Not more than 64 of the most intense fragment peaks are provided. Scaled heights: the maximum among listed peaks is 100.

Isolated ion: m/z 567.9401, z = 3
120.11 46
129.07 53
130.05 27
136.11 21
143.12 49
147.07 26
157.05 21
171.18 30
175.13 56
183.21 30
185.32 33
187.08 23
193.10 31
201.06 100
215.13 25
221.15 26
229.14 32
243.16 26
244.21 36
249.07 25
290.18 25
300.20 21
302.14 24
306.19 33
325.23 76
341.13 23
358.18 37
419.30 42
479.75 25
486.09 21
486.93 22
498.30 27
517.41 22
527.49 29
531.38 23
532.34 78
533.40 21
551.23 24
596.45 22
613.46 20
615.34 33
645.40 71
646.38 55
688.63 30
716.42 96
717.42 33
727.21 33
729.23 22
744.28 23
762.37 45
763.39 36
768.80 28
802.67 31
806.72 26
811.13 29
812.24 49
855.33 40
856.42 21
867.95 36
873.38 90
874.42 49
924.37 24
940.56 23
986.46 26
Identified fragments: 175.13 -> y1; 290.18 -> y2; 419.30 -> y3; 532.34 -> y4; 645.40 -> y5; 716.42 -> y6; 479.75 -> y8^2; 873.38 -> b7; 986.46 -> b8; 940.56 -> y8-NH3; 249.07 -> a2; 120.11 -> imm F; 533.40 -> y4+i; 717.42 -> y6+i; 874.42 -> b7+i
Hits:
#1 EFEHSDQIALLEDR (0.99)
Elemental formula: C73H112N20O27
Precursor mass error: -1.2 ppm
Matched intensity: 31%
Cleavages seen: 8 of 13
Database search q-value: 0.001
From protein: Tropomyosin (A0A913X382)
Residues: 92-105
Precursor neutral mass: 1700.798 Da
Stretches of unproven order: E1-D6

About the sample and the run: Source organism: Exaiptasia diaphana. The study asks how the identity of the dinoflagellate symbiont (native Breviolum minutum versus non-native Symbiodinium microadriaticum or Durusdinium trenchii) shapes the host proteome and metabolome response of the anemone Aiptasia to heat stress. Inoculated anemones were kept at control temperature or ramped to 32 °C, with 5 replicate jars per symbiont and temperature, and the host fraction was analysed. Conditions of this sample: material: host tissue fraction (symbionts removed). Proteins were proteolysed with trypsin. The instrument was Orbitrap Fusion Lumos, and the fragmentation method was HCD. Fragment m/z values are accurate only to about 0.5.